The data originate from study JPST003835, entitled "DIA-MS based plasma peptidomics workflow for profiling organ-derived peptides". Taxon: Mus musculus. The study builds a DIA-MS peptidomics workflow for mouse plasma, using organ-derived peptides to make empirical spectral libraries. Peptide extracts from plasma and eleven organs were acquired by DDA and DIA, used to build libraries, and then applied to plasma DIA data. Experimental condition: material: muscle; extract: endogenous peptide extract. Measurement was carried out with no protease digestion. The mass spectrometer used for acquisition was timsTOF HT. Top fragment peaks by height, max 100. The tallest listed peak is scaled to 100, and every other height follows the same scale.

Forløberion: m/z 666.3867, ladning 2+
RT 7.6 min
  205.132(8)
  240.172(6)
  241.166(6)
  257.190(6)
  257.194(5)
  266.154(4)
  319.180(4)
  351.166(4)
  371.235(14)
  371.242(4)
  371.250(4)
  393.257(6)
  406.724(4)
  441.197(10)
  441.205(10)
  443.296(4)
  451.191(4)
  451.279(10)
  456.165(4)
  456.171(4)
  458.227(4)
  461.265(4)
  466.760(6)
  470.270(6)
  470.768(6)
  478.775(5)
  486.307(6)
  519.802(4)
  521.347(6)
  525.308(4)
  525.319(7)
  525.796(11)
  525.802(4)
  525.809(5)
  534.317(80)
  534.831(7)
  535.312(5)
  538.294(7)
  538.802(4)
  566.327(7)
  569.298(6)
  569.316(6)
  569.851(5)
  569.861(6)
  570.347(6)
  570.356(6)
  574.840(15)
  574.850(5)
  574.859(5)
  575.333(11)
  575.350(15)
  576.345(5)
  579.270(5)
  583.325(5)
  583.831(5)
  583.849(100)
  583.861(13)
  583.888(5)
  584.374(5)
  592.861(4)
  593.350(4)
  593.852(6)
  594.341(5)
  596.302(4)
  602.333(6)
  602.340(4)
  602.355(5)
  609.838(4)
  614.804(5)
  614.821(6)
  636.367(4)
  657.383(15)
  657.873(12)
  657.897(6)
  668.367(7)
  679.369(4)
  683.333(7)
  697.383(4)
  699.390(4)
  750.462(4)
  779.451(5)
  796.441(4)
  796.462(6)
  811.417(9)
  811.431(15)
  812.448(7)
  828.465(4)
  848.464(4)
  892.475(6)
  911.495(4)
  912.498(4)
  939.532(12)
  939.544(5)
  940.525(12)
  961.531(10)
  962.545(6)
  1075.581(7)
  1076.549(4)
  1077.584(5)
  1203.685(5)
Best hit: KKNPDEVKKVF
Chance of being right: 0.99
Modified residues: none; Monoisotopic mass: 1330.7609 Da; Precursor error: -1.5 ppm; Matched intensity: 47%; Organism: Mus musculus; Order not shown by the fragments: P4-D5, E6-V7
Peak annotations: b10²⁺ 583.849, b9²⁺ 534.317, b10-H2O²⁺ 574.840, precursor-H2O²⁺ 657.383, b7 811.431, precursor-NH3²⁺ 657.873, b8 939.532, b10-NH3²⁺ 575.333, int. PDEV 441.197, y8 961.531, y9 1075.581, y9²⁺ 538.294, b2-NH3 240.172, y3 393.257, b8²⁺+i 470.768, int. PDEVK 569.298, y4 521.347, b8²⁺ 470.270, y10 1203.685, b2 257.194, b5 583.325, b9-H2O²⁺ 525.308, b3 371.242, b8-H2O²⁺ 461.265, b9-NH3²⁺ 525.802, y10²⁺ 602.340, int. NPDE 456.171